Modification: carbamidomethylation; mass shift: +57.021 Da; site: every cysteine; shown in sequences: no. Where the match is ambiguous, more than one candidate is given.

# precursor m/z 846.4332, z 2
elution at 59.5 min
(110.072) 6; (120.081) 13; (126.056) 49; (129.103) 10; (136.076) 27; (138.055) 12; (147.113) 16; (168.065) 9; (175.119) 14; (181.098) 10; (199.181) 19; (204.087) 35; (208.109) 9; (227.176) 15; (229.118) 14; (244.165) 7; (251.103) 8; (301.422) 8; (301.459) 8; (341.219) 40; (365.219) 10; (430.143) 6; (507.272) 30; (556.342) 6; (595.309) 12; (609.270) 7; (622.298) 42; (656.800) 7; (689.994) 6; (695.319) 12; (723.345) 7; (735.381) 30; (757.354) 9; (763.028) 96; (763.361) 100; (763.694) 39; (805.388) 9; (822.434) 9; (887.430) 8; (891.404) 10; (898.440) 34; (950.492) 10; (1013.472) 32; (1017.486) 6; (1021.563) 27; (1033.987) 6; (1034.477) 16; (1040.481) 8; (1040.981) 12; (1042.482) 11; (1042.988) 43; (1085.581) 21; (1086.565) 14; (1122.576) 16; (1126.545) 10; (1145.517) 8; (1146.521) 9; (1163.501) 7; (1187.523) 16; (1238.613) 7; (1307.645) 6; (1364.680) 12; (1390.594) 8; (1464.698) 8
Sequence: LDVGGGATAQQVTEAFK
Posterior probability: 90%
PTMs: none
Intensity explained: 11%
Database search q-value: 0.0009
Protein match: Succinate--CoA ligase [ADP-forming] subunit beta, mitochondrial (sucla2, Q6PBI0)
Species: Danio rerio
Neutral mass: 1690.852 Da
Termini: one end was not made by the enzyme
Order not shown by the fragments: L1-D2, G5-A7, T8-A9, Q11-V12, T13-E14, A15-F16
Identified fragments:
- 120.081: immonium F
- 129.103: y1-18
- 147.113: y1
- 229.118: b2
- 365.219: y3
- 595.309: y5
- 822.434: y7
- 950.492: y8
- 1122.576: y10
- 1307.645: y13
- 1364.680: y14

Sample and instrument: The material is from Danio rerio. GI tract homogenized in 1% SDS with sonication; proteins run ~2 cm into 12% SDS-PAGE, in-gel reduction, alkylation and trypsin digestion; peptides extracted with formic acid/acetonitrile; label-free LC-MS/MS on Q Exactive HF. Experimental condition: material: gastrointestinal tract. Enzyme: trypsin. Spectra were recorded on Q Exactive HF using HCD fragmentation.